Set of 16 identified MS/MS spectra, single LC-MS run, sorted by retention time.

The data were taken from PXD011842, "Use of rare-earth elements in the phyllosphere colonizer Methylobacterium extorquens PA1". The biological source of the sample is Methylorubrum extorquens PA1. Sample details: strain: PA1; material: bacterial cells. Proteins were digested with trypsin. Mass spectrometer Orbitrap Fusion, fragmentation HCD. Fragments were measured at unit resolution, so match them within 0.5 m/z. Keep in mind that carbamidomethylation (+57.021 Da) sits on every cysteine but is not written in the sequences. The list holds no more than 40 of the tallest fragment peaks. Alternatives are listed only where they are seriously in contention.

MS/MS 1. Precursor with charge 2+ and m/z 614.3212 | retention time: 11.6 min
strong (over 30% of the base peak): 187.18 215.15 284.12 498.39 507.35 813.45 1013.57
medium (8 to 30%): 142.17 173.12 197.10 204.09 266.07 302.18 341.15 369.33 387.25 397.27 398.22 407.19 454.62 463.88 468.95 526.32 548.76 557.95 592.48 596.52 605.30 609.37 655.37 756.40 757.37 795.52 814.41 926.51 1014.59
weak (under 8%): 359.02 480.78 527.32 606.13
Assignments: 204.09: y2, 341.15: y3, 526.32: y6, 655.37: y7, 756.40: y8, 813.45: y9, 407.19: y9++, 926.51: y10, 463.88: y10++, 1013.57: y11, 507.35: y11++, 557.95: y12++, 215.15: b2, 302.18: b3, 498.39: y11-H2O++, 197.10: b2-H2O, 284.12: b3-H2O, 397.27: b4-H2O, 187.18: a2, 387.25: a4, 605.30: precursor-H2O++, 527.32: y6 13C, 757.37: y8 13C, 814.41: y9 13C, 1014.59: y11 13C
Putative peptide: ITSIGTEGGAHGK
Certainty: very high, 99%
Mass error: +1.9 ppm
From protein: 3-hydroxydecanoyl-[acyl-carrier-protein] dehydratase (fabA, A0A1S1P7Z1)
Precursor neutral mass: 1226.628 Da

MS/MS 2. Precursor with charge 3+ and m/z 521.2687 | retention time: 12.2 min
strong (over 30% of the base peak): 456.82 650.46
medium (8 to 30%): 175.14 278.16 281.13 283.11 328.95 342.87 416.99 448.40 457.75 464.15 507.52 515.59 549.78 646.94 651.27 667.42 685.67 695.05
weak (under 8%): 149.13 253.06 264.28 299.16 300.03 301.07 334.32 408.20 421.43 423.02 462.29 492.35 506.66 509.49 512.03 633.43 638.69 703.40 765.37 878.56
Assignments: 175.14: y1, 464.15: y4, 650.46: y6, 765.37: y7, 878.56: y8, 646.94: y11++, 278.16: b4++, 342.87: b5++, 456.82: b7++, 549.78: b9++, 667.42: b5-NH3, 515.59: precursor-H2O+++, 651.27: y6 13C
Putative peptide: IRREEIDGETTSR
Certainty: very high, 99%
Mass error: -0.8 ppm
From protein: Lipoprotein (KEC54_17305, A0A1P8QSJ1)
Precursor neutral mass: 1560.784 Da

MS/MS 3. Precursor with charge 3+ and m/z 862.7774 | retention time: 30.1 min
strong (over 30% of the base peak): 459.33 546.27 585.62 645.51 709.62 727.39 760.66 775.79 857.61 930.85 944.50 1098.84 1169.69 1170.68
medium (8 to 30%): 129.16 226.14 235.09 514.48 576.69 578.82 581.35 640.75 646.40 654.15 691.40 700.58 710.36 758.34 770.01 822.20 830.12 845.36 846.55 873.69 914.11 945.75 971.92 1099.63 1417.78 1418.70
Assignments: 546.27: y5, 944.50: y9, 1169.69: y11, 585.62: y11++, 930.85: y17++, 1098.84: y21++, 775.79: y22+++, 830.12: y23+++, 727.39: b7, 581.35: b11++, 1417.78: b13, 709.62: b13++, 758.34: b14++, 822.20: b15++, 857.61: b16++, 914.11: b17++, 971.92: b18++, 710.36: b7-NH3, 700.58: b13-H2O++, 235.09: a2, 645.51: b12++ or y6, 873.69: y8 or y16-NH3++, 1170.68: y11 13C, 1418.70: b13 13C
Putative peptide: VYKGAAHPHEAQQPQALDVGSLNR
Certainty: high, 90%
Mass error: +0.2 ppm
From protein: Large ribosomal subunit protein uL13 (rplM, A9W605)
Precursor neutral mass: 2585.310 Da

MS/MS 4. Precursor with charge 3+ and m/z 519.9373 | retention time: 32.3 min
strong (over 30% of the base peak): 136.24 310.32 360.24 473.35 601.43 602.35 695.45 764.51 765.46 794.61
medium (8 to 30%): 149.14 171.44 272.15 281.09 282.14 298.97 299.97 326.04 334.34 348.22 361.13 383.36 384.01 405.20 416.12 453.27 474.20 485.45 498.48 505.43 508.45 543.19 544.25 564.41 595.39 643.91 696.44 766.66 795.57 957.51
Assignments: 360.24: y3, 473.35: y4, 544.25: y5, 601.43: y6, 764.51: y7, 564.41: b5, 695.45: b6, 348.22: b6++, 794.61: b7, 957.51: b8, 136.24: imm. Y, 361.13: y3 13C, 602.35: y6 13C, 696.44: b6 13C, 765.46: y7 13C, 795.57: b7 13C
Putative peptide: VAQHQMVYGALQGR
Certainty: very high, 99%
Mass error: +1.2 ppm
Precursor neutral mass: 1556.790 Da

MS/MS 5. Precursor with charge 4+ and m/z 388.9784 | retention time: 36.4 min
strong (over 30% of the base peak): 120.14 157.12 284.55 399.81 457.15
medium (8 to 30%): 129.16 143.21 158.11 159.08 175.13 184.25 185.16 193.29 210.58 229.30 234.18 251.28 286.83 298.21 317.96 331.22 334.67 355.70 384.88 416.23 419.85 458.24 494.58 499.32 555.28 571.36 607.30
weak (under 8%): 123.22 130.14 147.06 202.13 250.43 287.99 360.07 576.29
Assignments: 175.13: y1, 331.22: y2, 251.28: y4++, 286.83: y5++, 399.81: y7++, 185.16: b2, 298.21: b3, 157.12: a2 or y1-H2O, 457.15: y8++ or y12+++
Putative peptide: ALLSVRDPEAVARR
Certainty: very high, 99%
Mass error: -0.0 ppm
Precursor neutral mass: 1551.884 Da

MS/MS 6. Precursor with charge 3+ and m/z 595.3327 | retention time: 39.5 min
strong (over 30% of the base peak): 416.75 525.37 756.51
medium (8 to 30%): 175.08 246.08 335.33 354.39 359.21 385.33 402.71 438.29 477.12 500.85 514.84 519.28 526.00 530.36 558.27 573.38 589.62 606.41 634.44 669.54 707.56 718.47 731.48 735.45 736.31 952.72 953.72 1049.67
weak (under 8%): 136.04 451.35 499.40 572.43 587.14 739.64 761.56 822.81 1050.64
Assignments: 175.08: y1, 385.33: y3, 499.40: y4, 669.54: y6, 335.33: y6++, 756.51: y7, 952.72: y9, 477.12: y9++, 1049.67: y10, 525.37: y10++, 572.43: b5, 735.45: b6, 416.75: b7++, 514.84: b9++, 558.27: b10++, 587.14: b11++, 718.47: b6-NH3, 634.44: b12-H2O++, 589.62: precursor-H2O+++, 136.04: imm. Y, 736.31: b6 13C, 953.72: y9 13C, 1050.64: y10 13C
Putative peptide: RGETKYPPVSGINPLR
Certainty: very high, 99%
Mass error: +1.2 ppm
Precursor neutral mass: 1782.976 Da

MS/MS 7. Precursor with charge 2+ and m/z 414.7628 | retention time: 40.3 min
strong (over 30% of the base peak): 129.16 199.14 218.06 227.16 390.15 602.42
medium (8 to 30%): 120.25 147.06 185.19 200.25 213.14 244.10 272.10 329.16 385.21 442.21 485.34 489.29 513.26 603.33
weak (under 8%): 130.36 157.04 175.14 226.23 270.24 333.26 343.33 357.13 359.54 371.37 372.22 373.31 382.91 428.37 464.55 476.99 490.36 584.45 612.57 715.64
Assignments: 147.06: y1, 218.06: y2, 333.26: y3, 390.15: y4, 489.29: y5, 602.42: y6, 227.16: b2, 129.16: y1-H2O, 584.45: y6-H2O, 199.14: a2, 490.36: y5 13C, 603.33: y6 13C
Putative peptide: IILVGDAK
Certainty: very high, 99%
Mass error: -0.7 ppm
From protein: Glutamine--fructose-6-phosphate aminotransferase [isomerizing] (glmS, A0AAX3WDS7)
Precursor neutral mass: 827.511 Da

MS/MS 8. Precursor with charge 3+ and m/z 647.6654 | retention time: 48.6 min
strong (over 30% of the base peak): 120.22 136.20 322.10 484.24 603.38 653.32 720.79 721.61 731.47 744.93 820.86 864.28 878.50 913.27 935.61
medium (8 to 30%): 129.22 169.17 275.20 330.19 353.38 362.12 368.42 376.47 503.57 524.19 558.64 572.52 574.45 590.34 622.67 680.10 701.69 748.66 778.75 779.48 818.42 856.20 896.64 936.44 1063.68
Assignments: 275.20: y2, 603.38: y6, 731.47: y8, 878.50: y9, 935.61: y10, 744.93: y17++, 524.19: b7, 653.32: b8, 1063.68: b14, 129.22: a2 or y1-H2O, 503.57: y11++ or b13++, 120.22: imm. F, 936.44: y10 13C
Putative peptide: VGAPGAAEPGGAAGFGAGAVTQK
Certainty: high, 90%
Mass error: -0.4 ppm
Precursor neutral mass: 1939.974 Da

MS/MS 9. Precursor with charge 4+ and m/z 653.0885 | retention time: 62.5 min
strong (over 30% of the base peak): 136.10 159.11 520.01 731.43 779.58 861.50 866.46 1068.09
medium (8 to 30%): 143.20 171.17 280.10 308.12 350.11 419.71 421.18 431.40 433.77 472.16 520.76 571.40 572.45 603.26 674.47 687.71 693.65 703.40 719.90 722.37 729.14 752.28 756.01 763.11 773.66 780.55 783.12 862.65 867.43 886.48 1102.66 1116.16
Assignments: 861.50: y7, 431.40: y7++, 1102.66: y9, 687.71: y12++, 779.58: y14++, 520.01: y14+++, 703.40: b6, 866.46: b7, 433.77: b7++ or y11-H2O+++, 136.10: imm. Y, 159.11: imm. W, 862.65: y7 13C, 867.43: b7 13C
Putative peptide: SRDCLAYWPSGTIIKPQYAVQR
Certainty: high, 90%
Mass error: +1.1 ppm
Precursor neutral mass: 2608.325 Da

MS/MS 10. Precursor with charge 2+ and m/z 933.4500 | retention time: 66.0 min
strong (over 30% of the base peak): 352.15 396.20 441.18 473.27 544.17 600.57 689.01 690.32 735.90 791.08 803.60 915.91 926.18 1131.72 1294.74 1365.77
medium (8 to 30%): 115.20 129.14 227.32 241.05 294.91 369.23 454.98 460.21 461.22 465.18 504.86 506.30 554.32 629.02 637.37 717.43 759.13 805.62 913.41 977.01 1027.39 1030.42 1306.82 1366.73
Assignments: 461.22: y5, 690.32: y7, 803.60: y8, 1131.72: y11, 1294.74: y12, 1365.77: y13, 115.20: b2, 129.14: y1-H2O, 241.05: b4-H2O, 554.32: b7-H2O, 717.43: b8-H2O, 473.27: a6, 1366.73: y13 13C
Putative peptide: GGGSEIAYSQLLNDADAGK
Certainty: high, 90%
Mass error: +2.8 ppm
From protein: ATP-dependent zinc metalloprotease FtsH (ftsH, A0A1S1P8X0)
Precursor neutral mass: 1864.885 Da

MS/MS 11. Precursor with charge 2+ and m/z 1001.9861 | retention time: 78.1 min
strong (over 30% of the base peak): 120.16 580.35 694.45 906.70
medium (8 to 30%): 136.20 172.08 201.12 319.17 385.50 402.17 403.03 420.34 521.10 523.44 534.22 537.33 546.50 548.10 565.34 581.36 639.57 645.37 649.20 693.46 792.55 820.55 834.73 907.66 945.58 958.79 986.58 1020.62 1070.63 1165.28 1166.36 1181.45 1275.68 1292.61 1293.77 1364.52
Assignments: 523.44: y5, 580.35: y6, 693.46: y7, 792.55: y8, 906.70: y9, 172.08: b2, 319.17: b3, 420.34: b4, 1275.68: y13-NH3, 402.17: b4-H2O, 403.03: b4-NH3, 565.34: b5-H2O, 694.45: b6-NH3, 1292.61: y13 or b12-H2O, 120.16: imm. F, 136.20: imm. Y, 581.36: y6 13C, 907.66: y9 13C
Putative peptide: NGFTYQGSEINVLGGSFGR
Certainty: very high, 99%
Mass error: +1.6 ppm
Precursor neutral mass: 2001.958 Da

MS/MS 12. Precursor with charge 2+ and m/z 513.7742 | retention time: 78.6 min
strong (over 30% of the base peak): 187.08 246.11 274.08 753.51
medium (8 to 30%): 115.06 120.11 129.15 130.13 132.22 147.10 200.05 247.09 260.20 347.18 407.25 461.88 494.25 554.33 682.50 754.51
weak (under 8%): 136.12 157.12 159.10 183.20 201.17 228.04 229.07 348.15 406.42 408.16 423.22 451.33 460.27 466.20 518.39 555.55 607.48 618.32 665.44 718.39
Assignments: 147.10: y1, 260.20: y2, 407.25: y3, 554.33: y4, 682.50: y5, 753.51: y6, 274.08: b2, 129.15: y1-H2O, 130.13: y1-NH3, 665.44: y5-NH3, 246.11: a2, 120.11: imm. F, 159.10: imm. W, 408.16: y3 13C, 754.51: y6 13C
Putative peptide: SWAQFFLK
Certainty: very high, 99%
Mass error: +0.4 ppm
Precursor neutral mass: 1025.534 Da

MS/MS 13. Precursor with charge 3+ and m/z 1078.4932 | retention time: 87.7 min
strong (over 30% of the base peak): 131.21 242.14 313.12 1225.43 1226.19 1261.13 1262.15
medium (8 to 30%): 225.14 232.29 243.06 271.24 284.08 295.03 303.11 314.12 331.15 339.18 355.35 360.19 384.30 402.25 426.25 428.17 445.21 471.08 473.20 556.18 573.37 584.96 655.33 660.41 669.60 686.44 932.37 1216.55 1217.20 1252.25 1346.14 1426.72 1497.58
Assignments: 232.29: y2, 426.25: y4, 573.37: y5, 660.41: y6, 1225.43: y22++, 242.14: b2, 313.12: b3, 384.30: b4, 225.14: b2-NH3, 686.44: a7
Putative peptide: LQAACGIAPADVMVSTVENTDEDWSFGHGR
Certainty: high, 90%
Mass error: +0.7 ppm
From protein: 4-oxalocrotonate tautomerase (KEC54_12200, A0A2N9ASV9)
Precursor neutral mass: 3232.458 Da

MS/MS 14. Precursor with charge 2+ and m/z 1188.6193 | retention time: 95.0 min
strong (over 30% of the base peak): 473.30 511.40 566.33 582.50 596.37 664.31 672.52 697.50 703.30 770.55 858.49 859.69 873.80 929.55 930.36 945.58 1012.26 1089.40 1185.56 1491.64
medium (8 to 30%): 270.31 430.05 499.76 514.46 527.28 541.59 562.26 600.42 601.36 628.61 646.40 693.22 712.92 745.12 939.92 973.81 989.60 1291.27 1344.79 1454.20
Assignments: 562.26: y5, 858.49: y8, 929.55: y9, 1089.40: y10, 1344.79: y13, 1491.64: y14, 973.81: y19++, 430.05: b5, 600.42: b7, 930.36: y9 13C
Putative peptide: TAASVVALTAFAALCAPAQAQDTK
Certainty: high, 90%
Mass error: +3.6 ppm
From protein: Methanol oxidation system protein MoxJ (BK022_08930, A0A1S1P6J6)
Precursor neutral mass: 2375.224 Da

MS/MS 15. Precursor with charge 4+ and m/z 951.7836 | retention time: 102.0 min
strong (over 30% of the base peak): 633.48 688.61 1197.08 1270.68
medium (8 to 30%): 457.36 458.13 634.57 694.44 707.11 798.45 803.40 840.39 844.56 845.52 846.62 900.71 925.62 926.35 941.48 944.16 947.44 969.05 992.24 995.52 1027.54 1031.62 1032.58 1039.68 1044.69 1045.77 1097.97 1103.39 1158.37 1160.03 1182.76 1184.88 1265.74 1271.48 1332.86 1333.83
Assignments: 688.61: y6, 900.71: y8, 1031.62: y9, 1265.74: y11, 633.48: y11++, 707.11: y12++, 1103.39: y19++, 1160.03: y20++, 995.52: y27+++, 1097.97: b21++, 1197.08: b23++, 798.45: b23+++, 1270.68: b24++, 969.05: b27+++, 1039.68: b29+++, 803.40: b8-H2O, 694.44: b14++ or b20+++, 947.44: precursor-H2O++++
Putative peptide: SRQPVVPGSTGSYAVLPLRDIVVFPHMIVPLFVGR
Certainty: high, 90%
Mass error: -0.5 ppm
From protein: Lon protease (lon, A0AAX3WQH4)
Precursor neutral mass: 3803.105 Da

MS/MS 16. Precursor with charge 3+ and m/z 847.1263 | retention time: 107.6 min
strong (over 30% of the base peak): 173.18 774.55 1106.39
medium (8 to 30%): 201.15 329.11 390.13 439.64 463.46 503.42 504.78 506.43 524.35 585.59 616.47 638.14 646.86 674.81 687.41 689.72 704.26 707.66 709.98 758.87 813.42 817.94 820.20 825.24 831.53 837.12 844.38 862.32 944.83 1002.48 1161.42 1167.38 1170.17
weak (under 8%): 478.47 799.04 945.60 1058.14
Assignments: 390.13: y4, 503.42: y5, 616.47: y6, 687.41: y7, 774.55: y8, 844.38: y16++, 944.83: y18++, 1106.39: y21++, 1170.17: y22++, 201.15: b2, 329.11: b3, 709.98: b13-H2O++, 173.18: a2
Putative peptide: TVQPLIAEIDKEVEEASAILGASR
Certainty: high, 90%
Mass error: +1.2 ppm
From protein: Sulfate transport system permease protein CysT (cysT, A0A1S1P1Z3)
Precursor neutral mass: 2538.357 Da